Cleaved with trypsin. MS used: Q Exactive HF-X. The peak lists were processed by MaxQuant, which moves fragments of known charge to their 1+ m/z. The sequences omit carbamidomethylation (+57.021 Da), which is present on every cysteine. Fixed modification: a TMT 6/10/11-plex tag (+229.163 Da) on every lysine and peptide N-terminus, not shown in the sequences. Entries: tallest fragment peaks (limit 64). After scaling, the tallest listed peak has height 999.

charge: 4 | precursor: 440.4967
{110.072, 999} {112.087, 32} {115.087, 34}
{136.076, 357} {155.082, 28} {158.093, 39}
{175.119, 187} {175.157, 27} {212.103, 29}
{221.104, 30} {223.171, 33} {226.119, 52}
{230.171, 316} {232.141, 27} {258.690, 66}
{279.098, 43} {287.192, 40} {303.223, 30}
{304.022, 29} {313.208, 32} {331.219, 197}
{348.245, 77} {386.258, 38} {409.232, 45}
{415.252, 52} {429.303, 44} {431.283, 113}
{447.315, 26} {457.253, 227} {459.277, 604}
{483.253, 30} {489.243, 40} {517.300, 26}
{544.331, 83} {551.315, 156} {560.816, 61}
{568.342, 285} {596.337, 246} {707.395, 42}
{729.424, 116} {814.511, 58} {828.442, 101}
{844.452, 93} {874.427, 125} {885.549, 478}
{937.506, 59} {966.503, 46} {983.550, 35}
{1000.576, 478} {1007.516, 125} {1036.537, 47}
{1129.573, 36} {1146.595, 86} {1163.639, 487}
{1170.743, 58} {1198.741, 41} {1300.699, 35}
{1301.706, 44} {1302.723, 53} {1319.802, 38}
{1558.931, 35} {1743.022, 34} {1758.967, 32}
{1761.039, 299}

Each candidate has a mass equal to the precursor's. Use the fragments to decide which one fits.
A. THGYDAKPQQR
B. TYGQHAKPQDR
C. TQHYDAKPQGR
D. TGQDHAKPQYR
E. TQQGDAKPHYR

Choose C, TQHYDAKPQGR.

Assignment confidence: near certain, 99%
Interpreted peaks:
y1+: 175.119
y2+: 232.141
y4+: 457.253
y5+: 814.511
y6+: 885.549
y7+: 1000.576
y8+: 1163.639
y9+: 1300.699
b1+: 331.219
b2+: 459.277
b3+: 596.337
b5+: 874.427
b7+: 1302.723
y1-NH3+: 158.093
y7-NH3+: 983.550
a1+: 303.223
a2+: 431.283
a3+: 568.342
precursor+: 1758.967
int PQ: 226.119
int YD: 279.098
int AK: 429.303
int DAK: 544.331
int YDAK: 707.395
immonium H: 110.072
immonium R-NH3: 112.087
immonium Y: 136.076
tag ion: 230.171
y9+ isotope: 1301.706